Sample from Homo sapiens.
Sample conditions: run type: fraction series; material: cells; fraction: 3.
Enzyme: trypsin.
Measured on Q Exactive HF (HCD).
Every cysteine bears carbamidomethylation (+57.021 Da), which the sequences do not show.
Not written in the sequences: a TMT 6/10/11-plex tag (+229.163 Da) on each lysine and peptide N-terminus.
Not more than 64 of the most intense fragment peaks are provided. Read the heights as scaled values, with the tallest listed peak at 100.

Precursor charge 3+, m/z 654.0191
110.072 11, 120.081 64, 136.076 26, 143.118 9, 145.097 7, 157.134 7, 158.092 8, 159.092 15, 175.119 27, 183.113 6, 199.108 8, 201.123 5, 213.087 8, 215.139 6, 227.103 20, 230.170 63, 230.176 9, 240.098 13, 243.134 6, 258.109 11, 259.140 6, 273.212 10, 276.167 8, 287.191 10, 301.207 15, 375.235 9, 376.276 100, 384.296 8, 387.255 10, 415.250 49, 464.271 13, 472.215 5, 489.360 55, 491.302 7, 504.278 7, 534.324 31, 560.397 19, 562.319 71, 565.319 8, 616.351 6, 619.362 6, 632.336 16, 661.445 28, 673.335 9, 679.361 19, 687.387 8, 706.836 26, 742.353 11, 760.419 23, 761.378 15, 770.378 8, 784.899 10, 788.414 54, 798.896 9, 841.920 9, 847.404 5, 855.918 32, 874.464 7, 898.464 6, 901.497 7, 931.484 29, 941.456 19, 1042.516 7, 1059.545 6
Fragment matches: y1 +R 175.12; y2 +T 276.17; y3 +V 375.24; y4 +E 504.28; y5 +Q 632.34; y6 +E 761.38; y7 +L 874.46; y8 +G 931.48; y9 +Q 1059.55; b1 +G 287.19; b2 +Q 415.25; b3 +F 562.32; b5 +PE 788.41; b6 +L 901.50; y1-17 158.09; y2-17 259.14; y9-17 1042.52; a2 387.26; a3 534.32; a5 760.42; F immonium 120.08; cleaved tag 230.17
Assignment: GQFPELQGLEQEVTR (confident)
Modified residues: only the fixed ones; Elemental formula: C83[13C]4H139N22[15N]O28; Bond coverage: 13 of 14; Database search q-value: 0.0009; Protein's organism: Homo sapiens; Precursor neutral mass: 1959.035 Da; Order taken from the database: P4-E5